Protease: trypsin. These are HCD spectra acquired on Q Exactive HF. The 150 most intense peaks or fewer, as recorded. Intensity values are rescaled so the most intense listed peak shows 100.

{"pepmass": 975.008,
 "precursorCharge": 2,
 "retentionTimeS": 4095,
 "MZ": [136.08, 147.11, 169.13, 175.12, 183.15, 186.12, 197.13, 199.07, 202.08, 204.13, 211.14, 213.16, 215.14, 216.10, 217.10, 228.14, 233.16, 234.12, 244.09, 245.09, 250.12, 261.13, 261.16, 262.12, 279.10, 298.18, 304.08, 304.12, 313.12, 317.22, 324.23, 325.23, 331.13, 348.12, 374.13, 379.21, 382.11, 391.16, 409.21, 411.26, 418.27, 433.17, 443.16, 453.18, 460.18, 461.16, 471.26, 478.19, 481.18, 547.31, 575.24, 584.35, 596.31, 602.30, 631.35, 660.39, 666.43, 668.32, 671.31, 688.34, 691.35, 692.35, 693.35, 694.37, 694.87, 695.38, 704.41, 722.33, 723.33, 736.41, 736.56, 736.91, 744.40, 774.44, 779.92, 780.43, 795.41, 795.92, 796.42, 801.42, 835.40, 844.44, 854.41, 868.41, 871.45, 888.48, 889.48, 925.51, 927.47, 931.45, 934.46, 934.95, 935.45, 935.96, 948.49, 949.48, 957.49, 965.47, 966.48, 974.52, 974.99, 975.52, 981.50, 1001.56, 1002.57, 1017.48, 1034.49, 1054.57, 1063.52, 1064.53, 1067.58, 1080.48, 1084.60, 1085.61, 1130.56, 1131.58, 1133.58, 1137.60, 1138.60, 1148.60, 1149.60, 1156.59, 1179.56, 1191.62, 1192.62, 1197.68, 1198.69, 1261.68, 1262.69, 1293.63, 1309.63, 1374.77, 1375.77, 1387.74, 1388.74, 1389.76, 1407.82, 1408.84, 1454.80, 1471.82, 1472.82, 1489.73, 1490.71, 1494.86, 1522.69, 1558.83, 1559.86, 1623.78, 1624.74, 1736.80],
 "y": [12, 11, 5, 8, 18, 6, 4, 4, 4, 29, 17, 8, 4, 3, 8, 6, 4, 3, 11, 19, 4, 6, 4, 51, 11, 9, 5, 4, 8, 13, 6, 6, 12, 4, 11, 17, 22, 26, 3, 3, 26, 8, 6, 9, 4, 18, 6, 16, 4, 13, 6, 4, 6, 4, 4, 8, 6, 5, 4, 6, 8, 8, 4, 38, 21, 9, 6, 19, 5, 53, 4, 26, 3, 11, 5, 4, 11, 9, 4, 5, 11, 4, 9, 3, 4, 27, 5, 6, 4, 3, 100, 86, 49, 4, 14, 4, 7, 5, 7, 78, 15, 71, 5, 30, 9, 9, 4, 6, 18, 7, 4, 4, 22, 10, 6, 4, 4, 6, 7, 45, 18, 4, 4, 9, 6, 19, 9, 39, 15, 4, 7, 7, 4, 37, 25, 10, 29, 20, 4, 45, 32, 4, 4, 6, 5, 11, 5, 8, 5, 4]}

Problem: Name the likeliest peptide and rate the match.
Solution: FNESPIIM(ox)LNNLETLGK
Estimated confidence: near certain, 99%

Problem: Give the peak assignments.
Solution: y(1) at 147.11, int. PI-CO at 183.15, y(2)-H2O at 186.12, int. TL-H2O at 197.13, y(2) at 204.13, int. PI at 211.14, int. TL at 215.14, int. NE-CO at 216.10, int. LN at 228.14, a(2) at 234.12, int. NE at 244.09, b(2)-NH3 at 245.09, int. IM(ox) at 261.13, b(2) at 262.12, int. SPI at 298.18, int. NES-H2O at 313.12, y(3) at 317.22, int. PII at 324.23, int. NES at 331.13, b(3)-NH3 at 374.13, b(3) at 391.16, int. SPII at 411.26, y(4) at 418.27, b(4)-H2O at 460.18, b(4)-NH3 at 461.16, int. PIIM(ox) at 471.26, b(4) at 478.19, y(5) at 547.31, b(5) at 575.24, int. PIIM(ox)L at 584.35, y(11)²⁺ at 631.35, y(6) at 660.39, b(6)-NH3 at 671.31, b(6) at 688.34, y(13)-CH4SO²⁺ at 704.41, y(13)²⁺ at 736.41, y(13)²⁺+i at 736.91, y(7) at 774.44, y(14)²⁺ at 779.92, y(14)²⁺+i at 780.43, b(7) at 801.42, y(15)²⁺ at 844.44, y(8)-NH3 at 871.45, y(8) at 888.48, y(8)+i at 889.48, y(9) at 1001.56, y(9)+i at 1002.57, y(10)-CH4SO at 1084.60, y(10)-CH4SO+i at 1085.61, y(10)-NH3 at 1131.58, y(10) at 1148.60, y(10)+i at 1149.60, y(11)-CH4SO at 1197.68, y(11)-CH4SO+i at 1198.69, y(11) at 1261.68, y(11)+i at 1262.69, y(12) at 1374.77, y(12)+i at 1375.77, y(13)-CH4SO at 1407.82, y(13)-NH3 at 1454.80, y(13) at 1471.82, y(13)+i at 1472.82, y(14)-CH4SO at 1494.86, y(14) at 1558.83

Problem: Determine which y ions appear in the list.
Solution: y1, y2, y3, y4, y5, y6, y7, y8, y9, y10, y11, y12, y13, y14 and y15.

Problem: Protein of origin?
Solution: Predicted Zn-dependent protease or its inactivated homolog (SAMN05192545_0851, A0ABY0U6G1, Maribacter dokdonensis), residues 396 to 412 (other genes whose proteins hold it: 1).

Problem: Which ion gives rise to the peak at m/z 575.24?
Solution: The ion b(5) gives the peak at m/z 575.24; it corresponds to the first 5 residues (FNESP), charge 1+.